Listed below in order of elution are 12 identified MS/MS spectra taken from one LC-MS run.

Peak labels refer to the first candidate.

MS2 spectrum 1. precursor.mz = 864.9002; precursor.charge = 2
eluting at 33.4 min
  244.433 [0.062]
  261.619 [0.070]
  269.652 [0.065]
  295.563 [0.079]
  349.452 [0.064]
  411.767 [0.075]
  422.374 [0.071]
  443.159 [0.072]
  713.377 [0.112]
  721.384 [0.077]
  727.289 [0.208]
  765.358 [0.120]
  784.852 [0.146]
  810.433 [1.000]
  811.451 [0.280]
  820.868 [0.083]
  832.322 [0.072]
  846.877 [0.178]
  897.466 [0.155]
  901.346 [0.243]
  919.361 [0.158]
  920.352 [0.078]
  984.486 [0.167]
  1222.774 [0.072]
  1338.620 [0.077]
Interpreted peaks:
713.377 → y7
810.433 → y8 +P
897.466 → y9 +S
984.486 → y10 +S
832.322 → b9
919.361 → b10 +S
1338.620 → b14
784.852 → b16^2+ +TE
727.289 → b8-H2O
901.346 → b10-H2O
Match: EAATGEDASSPPPKTEAA [90%]
PTMs: none | Bonds covered: 6 of 17 | Order taken from the database: E1-A8, P12-K14, T15-E16

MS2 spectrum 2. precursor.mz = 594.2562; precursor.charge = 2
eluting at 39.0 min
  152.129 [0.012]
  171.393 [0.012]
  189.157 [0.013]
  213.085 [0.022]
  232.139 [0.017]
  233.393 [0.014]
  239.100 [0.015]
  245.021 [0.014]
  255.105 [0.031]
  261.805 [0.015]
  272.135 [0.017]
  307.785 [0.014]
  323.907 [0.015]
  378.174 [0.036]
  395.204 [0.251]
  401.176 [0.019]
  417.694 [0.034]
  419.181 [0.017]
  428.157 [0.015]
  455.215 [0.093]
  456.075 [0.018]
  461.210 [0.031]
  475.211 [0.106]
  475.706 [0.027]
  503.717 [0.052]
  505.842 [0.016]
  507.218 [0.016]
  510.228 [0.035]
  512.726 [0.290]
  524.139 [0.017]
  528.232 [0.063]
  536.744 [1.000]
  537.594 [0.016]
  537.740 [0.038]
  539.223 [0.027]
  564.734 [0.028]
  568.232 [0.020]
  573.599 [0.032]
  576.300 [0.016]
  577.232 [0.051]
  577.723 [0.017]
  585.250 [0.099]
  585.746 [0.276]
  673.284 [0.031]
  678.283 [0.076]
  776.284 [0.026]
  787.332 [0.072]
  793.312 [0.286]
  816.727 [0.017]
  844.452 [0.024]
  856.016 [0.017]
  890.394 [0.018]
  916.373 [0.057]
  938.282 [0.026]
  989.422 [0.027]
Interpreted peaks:
239.100 → y2 +GY
395.204 → y3 +R
510.228 → y4 +D
673.284 → y5 +Y
787.332 → y6 +N
916.373 → y7 +E
536.744 → y8^2+ +R
272.135 → b2 +DR
401.176 → b3 +E
678.283 → b5 +NY
793.312 → b6 +D
475.211 → b7^2+ +R
503.717 → b8^2+ +G
378.174 → y3-NH3
528.232 → y8-NH3^2+
255.105 → b2-NH3
776.284 → b6-NH3
989.422 → b8-NH3
585.250 → precursor-H2O^2+
585.746 → precursor-NH3^2+
Match: DRENYDRGY [99%]
PTMs: none | Bonds covered: 8 of 8 | Order taken from the database: none

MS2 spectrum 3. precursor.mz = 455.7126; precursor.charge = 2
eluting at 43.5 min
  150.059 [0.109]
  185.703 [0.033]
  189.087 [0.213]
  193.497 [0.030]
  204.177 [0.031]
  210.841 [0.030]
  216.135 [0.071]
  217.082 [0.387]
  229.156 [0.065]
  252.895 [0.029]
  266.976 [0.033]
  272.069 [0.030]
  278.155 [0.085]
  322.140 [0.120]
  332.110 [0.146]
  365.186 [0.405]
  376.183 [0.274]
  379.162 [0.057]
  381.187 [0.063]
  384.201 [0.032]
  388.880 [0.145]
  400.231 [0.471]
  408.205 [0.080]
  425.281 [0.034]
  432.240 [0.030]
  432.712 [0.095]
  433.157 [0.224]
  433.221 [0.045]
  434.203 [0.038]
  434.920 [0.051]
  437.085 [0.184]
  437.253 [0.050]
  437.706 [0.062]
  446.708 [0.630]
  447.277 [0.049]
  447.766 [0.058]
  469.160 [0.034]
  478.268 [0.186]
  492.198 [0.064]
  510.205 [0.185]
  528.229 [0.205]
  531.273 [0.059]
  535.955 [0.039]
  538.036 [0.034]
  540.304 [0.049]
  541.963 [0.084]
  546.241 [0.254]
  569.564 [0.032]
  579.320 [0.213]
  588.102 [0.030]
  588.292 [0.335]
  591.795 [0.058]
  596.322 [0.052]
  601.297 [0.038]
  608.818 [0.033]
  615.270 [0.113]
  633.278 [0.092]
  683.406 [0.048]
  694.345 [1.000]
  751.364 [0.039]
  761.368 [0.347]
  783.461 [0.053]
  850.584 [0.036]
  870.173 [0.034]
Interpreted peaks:
150.059 → y1 +M
278.155 → y2 +K
365.186 → y3 +S
478.268 → y4 +I
579.320 → y5 +T
694.345 → y6 +D
217.082 → b2 +SE
332.110 → b3 +D
433.157 → b4 +T
546.241 → b5 +I
633.278 → b6 +S
761.368 → b7 +K
381.187 → b7^2+
528.229 → b5-H2O
615.270 → b6-H2O
189.087 → a2
446.708 → precursor-H2O^2+
216.135 → int. SK
Match: SEDTISKM [99%]
PTMs: none | Bonds covered: 6 of 7 | Order taken from the database: S1-E2

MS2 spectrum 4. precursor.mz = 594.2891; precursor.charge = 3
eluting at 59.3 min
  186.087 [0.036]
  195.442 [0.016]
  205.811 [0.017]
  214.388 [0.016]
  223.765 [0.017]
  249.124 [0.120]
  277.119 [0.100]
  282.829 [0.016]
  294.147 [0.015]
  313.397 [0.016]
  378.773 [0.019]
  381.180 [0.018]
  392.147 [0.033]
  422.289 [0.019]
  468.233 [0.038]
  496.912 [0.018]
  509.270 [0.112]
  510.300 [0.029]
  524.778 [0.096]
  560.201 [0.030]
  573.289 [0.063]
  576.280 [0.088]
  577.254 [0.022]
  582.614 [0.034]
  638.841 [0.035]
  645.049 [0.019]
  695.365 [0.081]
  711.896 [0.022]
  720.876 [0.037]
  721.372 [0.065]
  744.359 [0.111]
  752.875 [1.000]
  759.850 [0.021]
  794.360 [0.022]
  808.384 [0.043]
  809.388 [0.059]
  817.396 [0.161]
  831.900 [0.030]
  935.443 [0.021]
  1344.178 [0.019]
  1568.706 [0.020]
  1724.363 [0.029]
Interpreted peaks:
294.147 → y2 +M[Oxidation]K
468.233 → y8^2+
524.778 → y9^2+ +I
695.365 → y13^2+
752.875 → y14^2+ +D
817.396 → y15^2+ +E
277.119 → b2 +FE
392.147 → b3 +D
744.359 → b14^2+
720.876 → y14-CH4SO^2+
808.384 → y15-H2O^2+
560.201 → b5-NH3
249.124 → a2
186.087 → int. NA
Match: FEDNAGVIVNNKGEM[Oxidation]K [90%]
PTMs: oxidation on M15 | Bonds covered: 6 of 15 | Order taken from the database: N4-V7, V9-E14, M15-K16

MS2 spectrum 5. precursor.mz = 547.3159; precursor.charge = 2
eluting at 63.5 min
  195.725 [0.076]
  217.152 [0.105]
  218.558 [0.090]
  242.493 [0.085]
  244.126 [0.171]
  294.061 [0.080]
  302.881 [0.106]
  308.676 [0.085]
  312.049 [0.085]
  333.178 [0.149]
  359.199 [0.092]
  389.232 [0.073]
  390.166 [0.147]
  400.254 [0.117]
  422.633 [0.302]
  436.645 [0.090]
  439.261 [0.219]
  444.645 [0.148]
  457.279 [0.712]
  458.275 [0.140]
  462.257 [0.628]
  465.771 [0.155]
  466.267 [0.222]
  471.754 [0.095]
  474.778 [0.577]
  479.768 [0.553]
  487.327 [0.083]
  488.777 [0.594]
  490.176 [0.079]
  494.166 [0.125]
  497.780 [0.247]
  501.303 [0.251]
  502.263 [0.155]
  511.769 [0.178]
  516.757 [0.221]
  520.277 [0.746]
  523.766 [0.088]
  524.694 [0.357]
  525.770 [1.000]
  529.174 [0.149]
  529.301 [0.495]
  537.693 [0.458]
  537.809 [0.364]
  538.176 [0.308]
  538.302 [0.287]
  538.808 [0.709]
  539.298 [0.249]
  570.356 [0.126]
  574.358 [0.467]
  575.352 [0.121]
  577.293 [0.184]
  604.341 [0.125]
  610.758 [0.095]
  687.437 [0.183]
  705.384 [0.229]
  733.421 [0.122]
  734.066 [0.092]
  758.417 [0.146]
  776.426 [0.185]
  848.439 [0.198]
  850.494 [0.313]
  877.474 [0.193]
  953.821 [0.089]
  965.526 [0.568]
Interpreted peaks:
217.152 → y2 +VV
389.232 → y4 +AT
574.358 → y6 +GK
687.437 → y7 +L
850.494 → y8 +Y
965.526 → y9 +D
244.126 → b2 +KD
520.277 → b4 +YL
577.293 → b5 +G
705.384 → b6 +K
776.426 → b7 +A
877.474 → b8 +T
488.777 → b9^2+ +V
390.166 → b3-NH3
502.263 → b4-H2O
758.417 → b7-H2O
479.768 → b9-H2O^2+
538.302 → precursor-H2O^2+
538.808 → precursor-NH3^2+
400.254 → int. KATV
Match: KDYLGKATVV [99%]
PTMs: none | Bonds covered: 9 of 9 | Order taken from the database: none

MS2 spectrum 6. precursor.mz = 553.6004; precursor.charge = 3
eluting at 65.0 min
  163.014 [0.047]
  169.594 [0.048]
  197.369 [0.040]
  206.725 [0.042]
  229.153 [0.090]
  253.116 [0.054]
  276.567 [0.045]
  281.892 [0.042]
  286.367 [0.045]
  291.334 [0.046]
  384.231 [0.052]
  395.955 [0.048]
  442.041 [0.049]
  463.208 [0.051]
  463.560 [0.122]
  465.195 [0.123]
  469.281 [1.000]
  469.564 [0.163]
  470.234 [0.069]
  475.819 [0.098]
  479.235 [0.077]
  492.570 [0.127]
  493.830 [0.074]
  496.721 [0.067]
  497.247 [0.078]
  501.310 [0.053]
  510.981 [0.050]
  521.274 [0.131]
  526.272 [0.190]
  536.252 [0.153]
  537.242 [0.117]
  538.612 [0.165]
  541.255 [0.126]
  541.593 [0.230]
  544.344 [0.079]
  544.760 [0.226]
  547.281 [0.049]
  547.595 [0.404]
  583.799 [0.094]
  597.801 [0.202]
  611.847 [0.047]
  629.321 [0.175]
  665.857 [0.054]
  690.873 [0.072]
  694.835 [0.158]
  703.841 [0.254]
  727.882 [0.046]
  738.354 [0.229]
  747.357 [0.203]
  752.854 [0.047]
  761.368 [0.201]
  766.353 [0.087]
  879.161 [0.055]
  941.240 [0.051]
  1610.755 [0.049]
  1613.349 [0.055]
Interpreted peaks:
253.116 → y2 +SF
465.195 → y4 +PD
761.368 → y13^2+
463.208 → b8^2+
541.255 → b9^2+ +R
597.801 → b10^2+ +L
703.841 → b12^2+ +PD
747.357 → b13^2+ +S
752.854 → y13-NH3^2+
694.835 → b12-H2O^2+
738.354 → b13-H2O^2+
547.595 → precursor-H2O^3+
Match: HTRDSEAQRLPDSF [90%]
PTMs: none | Bonds covered: 6 of 13 | Order taken from the database: T2-Q8, P11-D12

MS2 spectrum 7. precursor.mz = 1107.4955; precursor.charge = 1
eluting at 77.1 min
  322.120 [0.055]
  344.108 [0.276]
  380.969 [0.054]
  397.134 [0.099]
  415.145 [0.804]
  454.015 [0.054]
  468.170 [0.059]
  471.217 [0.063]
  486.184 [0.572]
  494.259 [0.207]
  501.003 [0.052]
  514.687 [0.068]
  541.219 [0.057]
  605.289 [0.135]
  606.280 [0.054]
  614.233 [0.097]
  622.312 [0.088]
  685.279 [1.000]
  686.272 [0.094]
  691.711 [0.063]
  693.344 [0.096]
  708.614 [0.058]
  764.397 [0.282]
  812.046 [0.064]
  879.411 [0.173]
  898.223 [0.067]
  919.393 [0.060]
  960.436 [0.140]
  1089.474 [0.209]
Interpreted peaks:
494.259 → y4
622.312 → y5 +Q
693.344 → y6 +A
764.397 → y7 +A
879.411 → y8 +D
344.108 → b3 +[Acetyl]-GED
415.145 → b4 +A
486.184 → b5 +A
614.233 → b6 +Q
685.279 → b7 +A
605.289 → y5-NH3
468.170 → b5-H2O
1089.474 → precursor-H2O
Match: [Acetyl]-GEDAAQAEKF [99%]
PTMs: acetylation on the N-terminus | Bonds covered: 6 of 9 | Order taken from the database: G1-E2, E8-F10

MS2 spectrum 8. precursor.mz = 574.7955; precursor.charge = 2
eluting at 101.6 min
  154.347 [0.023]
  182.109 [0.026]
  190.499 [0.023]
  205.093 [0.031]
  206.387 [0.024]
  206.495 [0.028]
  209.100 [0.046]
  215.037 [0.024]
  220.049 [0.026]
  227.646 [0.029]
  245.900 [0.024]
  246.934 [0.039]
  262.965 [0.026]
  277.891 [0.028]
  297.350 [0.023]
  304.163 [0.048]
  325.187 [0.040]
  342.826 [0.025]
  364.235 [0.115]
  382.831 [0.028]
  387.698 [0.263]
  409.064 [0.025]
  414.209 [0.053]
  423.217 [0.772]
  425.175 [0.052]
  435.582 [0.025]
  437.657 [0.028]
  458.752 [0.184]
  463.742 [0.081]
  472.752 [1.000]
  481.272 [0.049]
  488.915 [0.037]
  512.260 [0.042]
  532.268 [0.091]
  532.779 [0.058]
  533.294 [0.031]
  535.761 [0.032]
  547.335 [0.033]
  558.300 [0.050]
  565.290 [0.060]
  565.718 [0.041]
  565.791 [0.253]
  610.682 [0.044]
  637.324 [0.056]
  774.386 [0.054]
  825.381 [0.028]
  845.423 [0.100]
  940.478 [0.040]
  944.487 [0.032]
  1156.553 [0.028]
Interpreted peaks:
205.093 → y1 +W
304.163 → y2 +V
512.260 → y4 +HA
940.478 → y8
209.100 → b2 +HA
425.175 → b4 +TD
637.324 → b6 +VL
774.386 → b7 +H
387.698 → b7^2+
845.423 → b8 +A
423.217 → b8^2+
944.487 → b9 +V
472.752 → b9^2+
414.209 → b8-H2O^2+
463.742 → b9-H2O^2+
565.791 → precursor-H2O^2+
Match: HATDVLHAVW [99%]
PTMs: none | Bonds covered: 6 of 9 | Order taken from the database: H1-A2, T3-D4, V5-L6

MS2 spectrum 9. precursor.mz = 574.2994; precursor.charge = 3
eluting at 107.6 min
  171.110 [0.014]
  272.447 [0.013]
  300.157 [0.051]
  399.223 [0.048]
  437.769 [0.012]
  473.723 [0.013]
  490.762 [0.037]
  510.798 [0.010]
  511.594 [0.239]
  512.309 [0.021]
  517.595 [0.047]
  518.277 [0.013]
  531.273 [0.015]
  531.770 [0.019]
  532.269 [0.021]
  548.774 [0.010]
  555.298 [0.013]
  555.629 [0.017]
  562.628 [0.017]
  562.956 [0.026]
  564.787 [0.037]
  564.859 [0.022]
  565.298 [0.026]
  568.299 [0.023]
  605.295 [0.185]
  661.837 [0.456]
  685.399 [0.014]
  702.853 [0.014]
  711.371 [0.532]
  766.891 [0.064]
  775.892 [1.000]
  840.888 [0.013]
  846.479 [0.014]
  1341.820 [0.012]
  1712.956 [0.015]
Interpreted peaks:
490.762 → y7^2+
605.295 → y9^2+ +ND
661.837 → y10^2+ +I
711.371 → y11^2+ +V
775.892 → y12^2+ +E
517.595 → y12^3+
171.110 → b2 +GL
300.157 → b3 +E
399.223 → b4 +V
512.309 → b5 +I
702.853 → y11-NH3^2+
766.891 → y12-H2O^2+
568.299 → precursor-H2O^3+
Match: GLEVINDYHFRMVK [90%]
PTMs: none | Bonds covered: 5 of 13 | Order taken from the database: G1-L2, N6-D7, Y8-K14

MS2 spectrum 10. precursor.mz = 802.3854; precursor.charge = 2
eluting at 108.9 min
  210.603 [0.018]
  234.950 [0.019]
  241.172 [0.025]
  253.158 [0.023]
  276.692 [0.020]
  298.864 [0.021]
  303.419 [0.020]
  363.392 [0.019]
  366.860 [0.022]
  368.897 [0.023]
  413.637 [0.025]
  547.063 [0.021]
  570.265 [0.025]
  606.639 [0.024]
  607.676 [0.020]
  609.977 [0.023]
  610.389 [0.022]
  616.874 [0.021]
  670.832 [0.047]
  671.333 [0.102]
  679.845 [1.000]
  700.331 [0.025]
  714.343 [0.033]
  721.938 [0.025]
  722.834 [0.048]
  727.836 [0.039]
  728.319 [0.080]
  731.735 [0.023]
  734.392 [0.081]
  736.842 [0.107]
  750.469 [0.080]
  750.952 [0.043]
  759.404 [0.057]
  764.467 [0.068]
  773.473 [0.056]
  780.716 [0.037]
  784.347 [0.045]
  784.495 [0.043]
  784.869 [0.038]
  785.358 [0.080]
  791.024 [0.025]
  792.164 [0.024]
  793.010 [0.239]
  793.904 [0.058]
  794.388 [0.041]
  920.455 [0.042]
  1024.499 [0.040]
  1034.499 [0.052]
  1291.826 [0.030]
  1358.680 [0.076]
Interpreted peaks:
734.392 → y6
920.455 → y8 +AD
1034.499 → y9 +N
1358.680 → y12 +PNL
679.845 → y12^2+
570.265 → b5
736.842 → b13^2+
670.832 → y12-H2O^2+
671.333 → y12-NH3^2+
727.836 → b13-H2O^2+
728.319 → b13-NH3^2+
Match: NMPNLNADQRNGFI [90%]
PTMs: none | Bonds covered: 5 of 13 | Order taken from the database: N1-M2, P3-L5, A7-D8, Q9-F13

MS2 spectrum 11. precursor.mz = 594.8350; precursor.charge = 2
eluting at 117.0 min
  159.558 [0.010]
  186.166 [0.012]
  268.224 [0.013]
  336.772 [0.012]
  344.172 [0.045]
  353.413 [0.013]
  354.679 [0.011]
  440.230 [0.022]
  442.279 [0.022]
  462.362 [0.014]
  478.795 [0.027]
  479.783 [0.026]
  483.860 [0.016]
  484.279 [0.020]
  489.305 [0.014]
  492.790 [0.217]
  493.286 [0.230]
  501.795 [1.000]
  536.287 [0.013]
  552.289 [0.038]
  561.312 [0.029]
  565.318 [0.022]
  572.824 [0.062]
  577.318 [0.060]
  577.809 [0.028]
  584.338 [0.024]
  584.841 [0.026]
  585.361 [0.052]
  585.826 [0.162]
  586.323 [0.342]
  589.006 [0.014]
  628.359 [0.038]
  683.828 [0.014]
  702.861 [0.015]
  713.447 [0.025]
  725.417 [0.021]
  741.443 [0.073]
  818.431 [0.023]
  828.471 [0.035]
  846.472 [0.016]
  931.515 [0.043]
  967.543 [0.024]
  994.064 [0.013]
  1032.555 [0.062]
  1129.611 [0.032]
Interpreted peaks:
561.312 → y4
818.431 → y6 +AW
931.515 → y7 +L
1032.555 → y8 +T
442.279 → b4
628.359 → b5 +W
741.443 → b6 +I
828.471 → b7 +S
492.790 → b8^2+ +R
344.172 → y2-NH3
967.543 → b8-NH3
484.279 → b8-NH3^2+
713.447 → a6
585.826 → precursor-H2O^2+
586.323 → precursor-NH3^2+
Match: RTLAWISRW [99%]
PTMs: none | Bonds covered: 8 of 8 | Order taken from the database: none

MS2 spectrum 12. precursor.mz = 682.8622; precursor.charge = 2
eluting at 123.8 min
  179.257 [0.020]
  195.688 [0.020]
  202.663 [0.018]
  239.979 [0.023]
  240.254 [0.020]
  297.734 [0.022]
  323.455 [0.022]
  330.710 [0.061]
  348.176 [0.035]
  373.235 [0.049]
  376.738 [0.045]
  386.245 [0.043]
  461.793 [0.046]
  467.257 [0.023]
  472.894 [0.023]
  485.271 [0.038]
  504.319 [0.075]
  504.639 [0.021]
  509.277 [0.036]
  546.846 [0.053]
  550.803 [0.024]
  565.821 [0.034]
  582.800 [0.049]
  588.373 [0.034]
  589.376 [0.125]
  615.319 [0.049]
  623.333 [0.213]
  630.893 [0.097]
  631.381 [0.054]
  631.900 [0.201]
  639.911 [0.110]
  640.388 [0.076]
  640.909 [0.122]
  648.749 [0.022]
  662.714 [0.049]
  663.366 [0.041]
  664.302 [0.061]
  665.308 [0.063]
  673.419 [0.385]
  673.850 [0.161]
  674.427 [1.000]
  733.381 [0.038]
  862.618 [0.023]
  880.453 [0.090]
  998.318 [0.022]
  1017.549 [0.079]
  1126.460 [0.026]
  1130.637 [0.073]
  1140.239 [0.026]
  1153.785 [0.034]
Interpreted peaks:
348.176 → y3 +LDT
733.381 → y7
880.453 → y8 +F
582.800 → y11^2+ +GNL
485.271 → b5
1017.549 → b10
509.277 → b10^2+
1130.637 → b11 +L
565.821 → b11^2+
623.333 → b12^2+ +D
467.257 → b5-H2O
615.319 → b6-NH3
673.850 → precursor-H2O^2+
Match: SLGNLFARSALDT [99%]
PTMs: none | Bonds covered: 6 of 12 | Order taken from the database: S1-L2, G3-L5, A7-A10

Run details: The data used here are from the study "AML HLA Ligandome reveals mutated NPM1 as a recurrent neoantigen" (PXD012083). Organism(s): Homo sapiens. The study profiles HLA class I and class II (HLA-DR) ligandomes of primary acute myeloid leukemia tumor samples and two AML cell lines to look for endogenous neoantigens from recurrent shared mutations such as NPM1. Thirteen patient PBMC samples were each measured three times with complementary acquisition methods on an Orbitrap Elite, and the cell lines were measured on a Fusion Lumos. Sample conditions: material: peripheral blood mononuclear cells; clinical group: acute myeloid leukemia; extract: HLA-bound peptides (immunoprecipitation). The workflow contained no protease digestion step. Fragmented by CID.